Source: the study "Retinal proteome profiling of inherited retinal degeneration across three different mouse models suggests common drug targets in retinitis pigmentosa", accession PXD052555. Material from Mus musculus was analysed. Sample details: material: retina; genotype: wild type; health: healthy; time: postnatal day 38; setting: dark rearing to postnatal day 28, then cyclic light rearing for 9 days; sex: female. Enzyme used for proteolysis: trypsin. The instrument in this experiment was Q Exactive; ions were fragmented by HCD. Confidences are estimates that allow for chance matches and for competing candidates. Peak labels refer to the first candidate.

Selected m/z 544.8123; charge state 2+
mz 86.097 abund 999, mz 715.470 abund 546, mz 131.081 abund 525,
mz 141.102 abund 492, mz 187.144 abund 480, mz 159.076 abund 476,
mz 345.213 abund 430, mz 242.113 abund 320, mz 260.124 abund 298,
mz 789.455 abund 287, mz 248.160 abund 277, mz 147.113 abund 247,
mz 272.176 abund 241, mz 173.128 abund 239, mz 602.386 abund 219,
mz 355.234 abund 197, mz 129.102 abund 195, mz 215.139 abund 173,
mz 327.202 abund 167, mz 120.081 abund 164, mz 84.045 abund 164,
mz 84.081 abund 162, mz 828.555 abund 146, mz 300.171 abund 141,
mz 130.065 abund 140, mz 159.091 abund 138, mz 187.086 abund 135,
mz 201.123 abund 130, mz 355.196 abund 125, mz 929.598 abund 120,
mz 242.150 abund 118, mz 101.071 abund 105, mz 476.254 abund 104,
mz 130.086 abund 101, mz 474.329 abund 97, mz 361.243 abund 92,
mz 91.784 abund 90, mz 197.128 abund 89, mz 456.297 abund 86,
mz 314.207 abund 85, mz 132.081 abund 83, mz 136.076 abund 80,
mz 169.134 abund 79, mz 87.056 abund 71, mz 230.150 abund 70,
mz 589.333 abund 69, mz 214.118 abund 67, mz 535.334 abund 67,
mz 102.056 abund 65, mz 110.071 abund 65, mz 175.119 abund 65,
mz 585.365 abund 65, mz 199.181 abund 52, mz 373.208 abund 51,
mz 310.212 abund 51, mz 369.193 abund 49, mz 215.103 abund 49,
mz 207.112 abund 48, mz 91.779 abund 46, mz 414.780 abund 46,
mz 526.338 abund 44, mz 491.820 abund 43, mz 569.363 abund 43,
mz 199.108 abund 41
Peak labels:
147.113: y1+
248.160: y2+
345.213: y3+
476.254: y4+
589.333: y5+
789.455: y7+
300.171: b2+
129.102: y1-H2O+
130.086: y1-NH3+
230.150: y2-H2O+
327.202: y3-H2O+
369.193: b3-H2O+
272.176: a2+
314.207: int SLL
84.081: immonium K-NH3
86.097: immonium L/I
159.091: immonium W
Ranked matches:
1) LWSLLMPTK	99%
Calculated monoisotopic mass: 1087.6100 Da
Precursor error: +0.1 ppm
Cleavages seen: 6 of 8
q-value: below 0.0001
Protein: ELMO domain-containing protein 2 (Elmod2, Q8BGF6)
Taxon: Mus musculus
Precursor neutral mass: 1087.610 Da